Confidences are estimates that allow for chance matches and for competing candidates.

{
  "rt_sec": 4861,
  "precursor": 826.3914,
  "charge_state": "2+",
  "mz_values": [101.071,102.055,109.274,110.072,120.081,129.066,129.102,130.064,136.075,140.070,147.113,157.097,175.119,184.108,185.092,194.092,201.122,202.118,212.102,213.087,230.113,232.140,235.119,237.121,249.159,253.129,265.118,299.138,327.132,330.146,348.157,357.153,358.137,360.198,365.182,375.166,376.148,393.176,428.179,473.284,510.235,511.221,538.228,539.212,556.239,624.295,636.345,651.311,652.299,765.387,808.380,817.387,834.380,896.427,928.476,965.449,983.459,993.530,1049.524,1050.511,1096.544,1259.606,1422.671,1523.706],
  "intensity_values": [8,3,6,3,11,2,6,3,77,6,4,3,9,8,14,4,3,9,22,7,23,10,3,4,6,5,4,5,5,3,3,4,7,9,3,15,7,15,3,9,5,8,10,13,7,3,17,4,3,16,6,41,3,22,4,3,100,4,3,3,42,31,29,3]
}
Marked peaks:
  175.119 y1 +R
  232.140 y2 +G
  360.198 y3 +Q
  473.284 y4 +L
  636.345 y5 +Y
  765.387 y6 +E
  896.427 y7 +M
  983.459 y8 +S
  1096.544 y9 +I
  1259.606 y10 +Y
  1422.671 y11 +Y
  1523.706 y12 +T
  230.113 b2 +QT
  393.176 b3 +Y
  556.239 b4 +Y
  965.449 y8-H2O
  212.102 b2-H2O
  213.087 b2-NH3
  375.166 b3-H2O
  376.148 b3-NH3
  538.228 b4-H2O
  539.212 b4-NH3
  651.311 b5-H2O
  652.299 b5-NH3
  101.071 a1
  202.118 a2
  365.182 a3
  817.387 prec-H2O^2
  201.122 int. IS
  237.121 int. TY-CO
  265.118 int. TY
  299.138 int. YY-CO
  327.132 int. YY
  428.179 int. TYY
  102.055 imm. E
  136.075 imm. Y
Putative IDs:
1) QTYYISMEYLQGR (almost certain)
Mods: none | Molecular formula: C74H110N18O23S | Mass error: -1.8 ppm | Explained intensity: 81% | Backbone bonds with an ion: 12 of 12 | Source protein: Alpha-1,4 glucan phosphorylase (AXG93_1335s1250, A0A176W7D3) | Location: 92-104 | Organism: Marchantia polymorpha | Neutral mass: 1650.768 Da | Stretches of unproven order: none

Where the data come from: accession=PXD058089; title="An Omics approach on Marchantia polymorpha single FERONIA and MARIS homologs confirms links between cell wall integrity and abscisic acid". Material from Marchantia polymorpha was analysed. Experimental condition: run type: fraction series; material: thallus with rhizoids; pooled conditions: Tak-1, Tak-2, Mpfer-1, Mpmri-1; extract: strong cation exchange fractionation; fraction: SCX fraction 8. The proteins had been digested by trypsin. Acquired on Q Exactive Plus with HCD.